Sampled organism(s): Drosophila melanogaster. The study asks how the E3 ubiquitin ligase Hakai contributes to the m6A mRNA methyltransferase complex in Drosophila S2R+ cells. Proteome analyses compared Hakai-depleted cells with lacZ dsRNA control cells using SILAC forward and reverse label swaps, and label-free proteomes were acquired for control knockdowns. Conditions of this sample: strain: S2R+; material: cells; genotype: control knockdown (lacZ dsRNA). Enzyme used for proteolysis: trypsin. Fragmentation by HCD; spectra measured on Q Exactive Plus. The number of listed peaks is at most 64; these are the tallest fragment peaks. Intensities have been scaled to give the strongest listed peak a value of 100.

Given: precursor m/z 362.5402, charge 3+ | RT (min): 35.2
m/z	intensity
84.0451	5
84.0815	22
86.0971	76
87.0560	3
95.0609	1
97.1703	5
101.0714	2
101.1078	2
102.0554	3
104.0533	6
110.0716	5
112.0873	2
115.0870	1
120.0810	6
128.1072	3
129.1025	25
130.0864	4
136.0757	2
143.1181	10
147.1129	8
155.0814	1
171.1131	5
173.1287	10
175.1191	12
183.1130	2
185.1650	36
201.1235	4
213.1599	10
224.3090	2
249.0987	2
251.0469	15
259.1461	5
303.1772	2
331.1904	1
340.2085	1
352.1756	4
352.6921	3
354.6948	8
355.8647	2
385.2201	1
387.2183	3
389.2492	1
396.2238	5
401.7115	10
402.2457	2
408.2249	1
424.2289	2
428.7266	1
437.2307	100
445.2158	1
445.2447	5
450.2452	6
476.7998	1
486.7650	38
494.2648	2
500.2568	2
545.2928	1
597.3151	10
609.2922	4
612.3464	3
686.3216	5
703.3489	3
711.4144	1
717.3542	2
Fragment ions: 175.1191: y1; 259.1461: y4++; 703.3489: y6; 352.1756: y6++; 401.7115: y7++; 437.2307: y8++; 486.7650: y9++; 213.1599: b2; 500.2568: y4-NH3; 686.3216: y6-NH3; 185.1650: a2; 143.1181: internal VA-CO; 171.1131: internal VA; 84.0451: immonium E-H2O; 86.0971: immonium L/I; 102.0554: immonium E; 112.0873: immonium R-NH3
Top hit: IVAVGEGRER - very high
Mods: none | Calculated mass: 1084.5989 Da | Precursor mass error: -0.1 ppm | Share of listed intensity explained: 62%